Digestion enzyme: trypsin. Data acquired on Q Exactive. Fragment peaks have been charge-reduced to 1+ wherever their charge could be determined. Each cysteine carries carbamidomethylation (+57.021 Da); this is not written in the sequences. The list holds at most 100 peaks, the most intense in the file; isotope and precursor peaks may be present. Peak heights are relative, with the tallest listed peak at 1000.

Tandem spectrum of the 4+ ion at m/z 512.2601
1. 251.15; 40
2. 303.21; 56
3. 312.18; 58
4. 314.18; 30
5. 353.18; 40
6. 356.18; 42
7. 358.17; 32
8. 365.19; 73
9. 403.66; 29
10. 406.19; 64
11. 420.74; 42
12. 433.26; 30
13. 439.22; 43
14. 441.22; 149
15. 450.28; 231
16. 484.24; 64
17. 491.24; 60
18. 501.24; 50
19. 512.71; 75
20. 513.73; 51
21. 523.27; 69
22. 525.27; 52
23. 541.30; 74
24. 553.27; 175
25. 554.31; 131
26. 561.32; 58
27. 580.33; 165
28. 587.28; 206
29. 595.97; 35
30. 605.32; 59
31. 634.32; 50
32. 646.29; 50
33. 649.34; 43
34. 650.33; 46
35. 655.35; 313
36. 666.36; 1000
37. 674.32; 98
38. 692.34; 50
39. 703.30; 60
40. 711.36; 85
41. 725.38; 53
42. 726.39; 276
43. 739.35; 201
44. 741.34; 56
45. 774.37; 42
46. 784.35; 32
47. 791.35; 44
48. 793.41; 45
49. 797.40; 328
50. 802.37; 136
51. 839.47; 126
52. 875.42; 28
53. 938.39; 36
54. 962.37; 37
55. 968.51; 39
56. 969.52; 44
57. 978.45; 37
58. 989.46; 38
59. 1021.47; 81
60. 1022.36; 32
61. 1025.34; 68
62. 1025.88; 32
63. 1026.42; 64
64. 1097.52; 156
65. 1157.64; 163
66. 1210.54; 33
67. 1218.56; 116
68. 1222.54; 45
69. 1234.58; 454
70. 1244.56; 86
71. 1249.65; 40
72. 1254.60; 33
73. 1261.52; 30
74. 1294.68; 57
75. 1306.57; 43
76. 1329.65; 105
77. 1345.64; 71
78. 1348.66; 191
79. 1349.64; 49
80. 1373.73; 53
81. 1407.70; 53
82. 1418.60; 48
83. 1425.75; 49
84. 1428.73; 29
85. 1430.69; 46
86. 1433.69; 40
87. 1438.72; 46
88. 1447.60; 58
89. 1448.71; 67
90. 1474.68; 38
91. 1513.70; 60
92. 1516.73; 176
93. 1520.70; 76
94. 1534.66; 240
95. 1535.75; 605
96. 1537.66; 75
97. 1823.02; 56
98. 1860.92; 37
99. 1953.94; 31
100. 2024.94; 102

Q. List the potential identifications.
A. VSREDSQYLELATLEHR
Confidence: confident, 99%

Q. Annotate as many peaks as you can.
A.
312.18 → y2
441.22 → y3
541.30 → y9²⁺
554.31 → y4
587.28 → b5
655.35 → y5
674.32 → b6
726.39 → y6
784.35 → b7-H2O
802.37 → b7
839.47 → y7
968.51 → y8
969.52 → y8 iso1